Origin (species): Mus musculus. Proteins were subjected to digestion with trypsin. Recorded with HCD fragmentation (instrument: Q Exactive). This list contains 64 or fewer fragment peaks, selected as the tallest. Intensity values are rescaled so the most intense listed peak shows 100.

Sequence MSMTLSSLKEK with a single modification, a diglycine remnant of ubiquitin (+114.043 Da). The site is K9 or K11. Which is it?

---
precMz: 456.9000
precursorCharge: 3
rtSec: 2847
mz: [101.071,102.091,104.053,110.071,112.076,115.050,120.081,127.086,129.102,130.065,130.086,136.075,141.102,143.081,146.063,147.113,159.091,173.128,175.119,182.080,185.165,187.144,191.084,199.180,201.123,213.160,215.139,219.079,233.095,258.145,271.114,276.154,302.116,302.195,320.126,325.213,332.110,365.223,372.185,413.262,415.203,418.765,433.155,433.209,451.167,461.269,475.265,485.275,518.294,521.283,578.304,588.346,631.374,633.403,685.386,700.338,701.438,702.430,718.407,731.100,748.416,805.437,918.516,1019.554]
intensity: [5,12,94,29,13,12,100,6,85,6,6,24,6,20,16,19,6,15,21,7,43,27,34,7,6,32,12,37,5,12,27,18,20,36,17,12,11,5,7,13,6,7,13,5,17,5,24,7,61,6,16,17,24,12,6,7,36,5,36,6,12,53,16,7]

Localization to K9 is in line with y1 at 147.113 and y2 at 276.154; localization to K11 is not. The site is K9, that is, MSMTLSSLK(gg)EK.

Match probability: 99%
Peak labels:
104.053	imm M
129.102	y1-H2O
130.086	y1-NH3
147.113	y1
191.084	a2
219.079	b2
258.145	y2-H2O
276.154	y2
302.116	int(SMT-H2O)
320.126	int(SMT)
332.110	b3-H2O
433.155	b4-H2O
433.209	int(SMTL)
451.167	b4
518.294	y3
631.374	y4
718.407	y5
805.437	y6
918.516	y7
1019.554	y8